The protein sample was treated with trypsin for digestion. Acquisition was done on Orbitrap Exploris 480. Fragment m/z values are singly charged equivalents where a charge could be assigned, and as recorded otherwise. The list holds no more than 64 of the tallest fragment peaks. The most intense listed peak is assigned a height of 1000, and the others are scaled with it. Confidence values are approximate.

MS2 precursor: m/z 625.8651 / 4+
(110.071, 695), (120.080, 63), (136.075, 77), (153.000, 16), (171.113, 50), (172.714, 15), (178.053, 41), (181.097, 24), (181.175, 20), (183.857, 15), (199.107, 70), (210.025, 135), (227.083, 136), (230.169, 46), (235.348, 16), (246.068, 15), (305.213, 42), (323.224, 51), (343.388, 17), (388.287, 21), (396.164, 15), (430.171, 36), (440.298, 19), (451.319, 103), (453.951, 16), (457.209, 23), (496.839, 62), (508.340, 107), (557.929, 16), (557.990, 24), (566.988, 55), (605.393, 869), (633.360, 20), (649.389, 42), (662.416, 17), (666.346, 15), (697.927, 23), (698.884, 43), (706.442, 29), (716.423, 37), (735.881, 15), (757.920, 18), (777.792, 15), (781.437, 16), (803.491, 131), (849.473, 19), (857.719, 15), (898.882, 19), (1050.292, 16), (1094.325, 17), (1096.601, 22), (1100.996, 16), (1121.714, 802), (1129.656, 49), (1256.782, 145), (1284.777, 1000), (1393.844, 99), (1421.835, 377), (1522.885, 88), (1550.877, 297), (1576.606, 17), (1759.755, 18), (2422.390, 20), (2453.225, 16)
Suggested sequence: [TMTpro]-K[TMTpro]AALEYHEFPTPGK[TMTpro]
Confidence: confident
Lower-ranked matches: none found
Modifications: a TMTpro tag on the N-terminus, a TMTpro tag on K1 and a TMTpro tag on K14; Calculated monoisotopic mass: 2499.4307 Da; Bond coverage: 11 of 13; Observed mass: 2499.431 Da; Stretches of unproven order: K1-A3
Fragment annotation:
451.319: y1
508.340: y2
605.393: y3
706.442: y4
803.491: y5
440.298: b3^2
496.839: b4^2
1121.714: b5
1284.777: b6
1421.835: b7
1550.877: b8
849.473: b9^2
1256.782: a6
1393.844: a7
1522.885: a8
171.113: internal PT-28
181.097: internal PT-18
199.107: internal PT
430.171: internal EYH
110.071: imm H
120.080: imm F
136.075: imm Y
305.213: intact tag